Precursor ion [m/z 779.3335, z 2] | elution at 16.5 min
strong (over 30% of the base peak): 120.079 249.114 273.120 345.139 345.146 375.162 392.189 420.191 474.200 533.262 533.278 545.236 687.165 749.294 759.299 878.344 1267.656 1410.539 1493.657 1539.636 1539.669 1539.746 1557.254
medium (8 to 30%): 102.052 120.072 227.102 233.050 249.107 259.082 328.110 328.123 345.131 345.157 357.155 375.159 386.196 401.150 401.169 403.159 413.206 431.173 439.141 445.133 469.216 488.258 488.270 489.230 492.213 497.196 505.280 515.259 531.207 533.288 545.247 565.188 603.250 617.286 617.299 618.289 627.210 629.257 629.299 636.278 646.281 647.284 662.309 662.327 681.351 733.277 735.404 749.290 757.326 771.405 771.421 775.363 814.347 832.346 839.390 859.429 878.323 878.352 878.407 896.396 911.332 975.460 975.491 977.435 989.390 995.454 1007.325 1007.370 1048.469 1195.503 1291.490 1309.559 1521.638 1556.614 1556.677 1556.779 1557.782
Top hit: FSGGAIECETAENTE, 0.99
Precursor error: +14.4 ppm
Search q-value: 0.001
Protein: Serotransferrin (TF, Q29443)
Residues: 383-397
Measured neutral mass: 1556.652 Da
Order taken from the database: F1-A5, C8-T10
Assignments: 120.079 imm(F) | 420.191 b5 | 273.120 SGGA internal | 533.278 b6 | 345.139 y3-H2O | 474.200 y4-H2O | 545.236 y5-H2O | 1410.539 b14 | 345.146 ENT internal | 1291.490 b13-H2O | 662.309 b7 | 1048.469 b11-H2O | 1309.559 b13 | 995.454 b10 | 646.281 y6-H2O | 1195.503 b12 | 505.280 a6 | 515.259 b6-H2O | 1007.370 y9-H2O | 977.435 b10-H2O | 249.107 y2 | 878.323 y8-H2O | 492.213 y4

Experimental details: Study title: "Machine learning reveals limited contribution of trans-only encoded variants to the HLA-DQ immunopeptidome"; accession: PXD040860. Source organism: Homo sapiens. Sample details: run type: fraction series; strain: IHW09075; material: HLA-homozygous B lymphoblastoid cells; medium: RPMI with 15% fetal bovine serum and sodium pyruvate; extract: HLA-DQ-bound peptides (SPVL3 antibody affinity eluate); fraction: RP-HPLC fraction 20. Protease digestion: not performed. Note that the instrument was TripleTOF 5600.